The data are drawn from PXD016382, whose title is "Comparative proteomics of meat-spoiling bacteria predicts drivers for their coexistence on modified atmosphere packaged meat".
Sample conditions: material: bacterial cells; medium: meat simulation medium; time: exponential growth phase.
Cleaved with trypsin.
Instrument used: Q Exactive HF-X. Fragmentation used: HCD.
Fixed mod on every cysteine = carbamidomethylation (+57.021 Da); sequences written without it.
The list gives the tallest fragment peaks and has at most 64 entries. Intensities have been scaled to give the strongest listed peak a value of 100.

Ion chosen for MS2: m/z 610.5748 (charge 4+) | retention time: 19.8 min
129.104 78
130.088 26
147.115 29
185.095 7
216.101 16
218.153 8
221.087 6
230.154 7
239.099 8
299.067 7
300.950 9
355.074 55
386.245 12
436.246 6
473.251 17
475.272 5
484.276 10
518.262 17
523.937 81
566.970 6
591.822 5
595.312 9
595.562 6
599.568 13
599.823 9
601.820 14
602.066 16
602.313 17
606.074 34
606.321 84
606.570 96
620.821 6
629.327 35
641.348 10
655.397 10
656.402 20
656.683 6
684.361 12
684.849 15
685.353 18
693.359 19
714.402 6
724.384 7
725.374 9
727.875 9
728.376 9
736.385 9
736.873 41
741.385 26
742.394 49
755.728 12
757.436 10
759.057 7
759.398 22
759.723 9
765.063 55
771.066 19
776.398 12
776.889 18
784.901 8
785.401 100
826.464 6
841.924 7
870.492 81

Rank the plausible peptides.
TNTRPATKPSQGQSNNTNRPAAK 99%

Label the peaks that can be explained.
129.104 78 y1-H2O+
130.088 26 y1-NH3+
147.115 29 y1+
185.095 7 int. PS
216.101 16 b2+
218.153 8 y2+
221.087 6 unassigned
230.154 7 int. TK
239.099 8 unassigned
299.067 7 unassigned
300.950 9 unassigned
355.074 55 unassigned
386.245 12 y4+
436.246 6 y8++
473.251 17 b4+
475.272 5 b9-H2O++
484.276 10 b9++
518.262 17 unassigned
523.937 81 y15+++
566.970 6 unassigned
591.822 5 b11++
595.312 9 unassigned
595.562 6 unassigned
599.568 13 unassigned
599.823 9 unassigned
601.820 14 unassigned
602.066 16 unassigned
602.313 17 unassigned
606.074 34 precursor-H2O++++
606.321 84 precursor-NH3++++
606.570 96 precursor-NH3++++ isotope
620.821 6 unassigned
629.327 35 y12++
641.348 10 b6+
655.397 10 unassigned
656.402 20 unassigned
656.683 6 unassigned
684.361 12 b13++
684.849 15 y13-NH3++
685.353 18 b19+++
693.359 19 y13++
714.402 6 a7+
724.384 7 b7-H2O+
725.374 9 b7-NH3+
727.875 9 b14++
728.376 9 b14++ isotope
736.385 9 unassigned
736.873 41 y14++
741.385 26 b21+++
742.394 49 b7+
755.728 12 unassigned
757.436 10 y7+
759.057 7 unassigned
759.398 22 unassigned
759.723 9 unassigned
765.063 55 b22+++
771.066 19 unassigned
776.398 12 y15-H2O++
776.889 18 y15-NH3++
784.901 8 b15++
785.401 100 y15++
826.464 6 unassigned
841.924 7 b16++
870.492 81 b8+